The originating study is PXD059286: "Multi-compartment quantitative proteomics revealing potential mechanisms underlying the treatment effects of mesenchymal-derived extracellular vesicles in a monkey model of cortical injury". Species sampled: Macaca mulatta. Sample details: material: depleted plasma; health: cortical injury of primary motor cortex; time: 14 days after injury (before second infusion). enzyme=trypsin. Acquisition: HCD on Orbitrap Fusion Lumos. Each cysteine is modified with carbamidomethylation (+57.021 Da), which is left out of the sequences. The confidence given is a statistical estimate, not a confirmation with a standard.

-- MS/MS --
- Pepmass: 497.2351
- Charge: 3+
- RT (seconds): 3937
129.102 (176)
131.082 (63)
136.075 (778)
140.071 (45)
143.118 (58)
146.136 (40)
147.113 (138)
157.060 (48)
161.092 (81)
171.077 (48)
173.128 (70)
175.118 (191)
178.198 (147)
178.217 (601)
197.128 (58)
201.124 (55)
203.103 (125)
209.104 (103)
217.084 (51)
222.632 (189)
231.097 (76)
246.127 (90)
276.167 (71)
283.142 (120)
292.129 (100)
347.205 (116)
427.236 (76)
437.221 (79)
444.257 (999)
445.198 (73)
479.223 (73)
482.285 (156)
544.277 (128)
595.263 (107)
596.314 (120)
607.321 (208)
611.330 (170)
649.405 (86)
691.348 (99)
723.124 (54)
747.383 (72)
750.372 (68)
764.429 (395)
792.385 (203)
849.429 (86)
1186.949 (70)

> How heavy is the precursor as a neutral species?
1488.683 Da. Working: subtract the proton mass 1.00728 from the m/z, then multiply by 3.

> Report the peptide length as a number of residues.
Peptide length = 12 residues.

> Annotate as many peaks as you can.
175.12: y1 +R | 276.17: y2 +T | 347.21: y3 +A | 444.26: y4 +P | 222.63: y4++ | 607.32: y5 +Y | 292.13: b2 +YQ | 136.08: imm. Y

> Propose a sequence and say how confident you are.
YQCINGFYPATR
Certainty: almost certain
Alternatives: none in contention

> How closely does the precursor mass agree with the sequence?
Error in ppm: +1.0 (calculated m/z 497.2346).

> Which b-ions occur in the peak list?
b2.

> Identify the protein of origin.
Complement factor H (CFH, H9H3P6), residues 292 to 303 (not unique: other genes encoding it, 2).

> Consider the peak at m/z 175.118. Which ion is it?
At m/z 175.118 the ion is y1, which denotes the last residue (R), charge 1+.